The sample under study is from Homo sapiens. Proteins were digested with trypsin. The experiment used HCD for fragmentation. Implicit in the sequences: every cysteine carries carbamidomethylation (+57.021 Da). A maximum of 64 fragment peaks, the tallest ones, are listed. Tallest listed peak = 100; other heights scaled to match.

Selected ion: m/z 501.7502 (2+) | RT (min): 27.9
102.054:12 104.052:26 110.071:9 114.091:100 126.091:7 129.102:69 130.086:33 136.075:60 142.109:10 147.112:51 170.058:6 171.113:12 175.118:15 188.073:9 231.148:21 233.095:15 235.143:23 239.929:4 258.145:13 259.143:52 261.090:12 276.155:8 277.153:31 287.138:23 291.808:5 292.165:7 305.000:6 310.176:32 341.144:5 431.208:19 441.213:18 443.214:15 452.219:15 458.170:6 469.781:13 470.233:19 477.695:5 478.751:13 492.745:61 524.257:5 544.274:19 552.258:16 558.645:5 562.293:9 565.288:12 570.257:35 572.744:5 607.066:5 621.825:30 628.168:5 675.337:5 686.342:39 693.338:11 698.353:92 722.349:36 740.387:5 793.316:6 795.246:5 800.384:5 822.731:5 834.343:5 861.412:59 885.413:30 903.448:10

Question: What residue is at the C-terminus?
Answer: It is lysine (K).

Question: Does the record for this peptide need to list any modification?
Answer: Yes - acetylation on the N-terminus.

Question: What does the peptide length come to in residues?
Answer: Length: 7 residues.

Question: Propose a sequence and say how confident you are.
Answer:
1) (+42.01)-VYKEMYK - high

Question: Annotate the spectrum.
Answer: immonium E 102.05, immonium M 104.05, a1 114.09, y1-H2O 129.10, y1-NH3 130.09, immonium Y 136.08, y1 147.11, int EM-CO 233.10, int KE 258.15, int EM 261.09, a2 277.15, b2-H2O 287.14, y2-H2O 292.17, y2 310.18, y6++ 431.21, y3 441.21, parent-H2O++ 492.75, b4-H2O 544.27, b4 562.29, y4 570.26, b5 693.34, y5 698.35, y6 861.41

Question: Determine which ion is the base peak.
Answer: m/z 114.091 is due to a1, that is, the first residue (V), charge 1+, minus CO.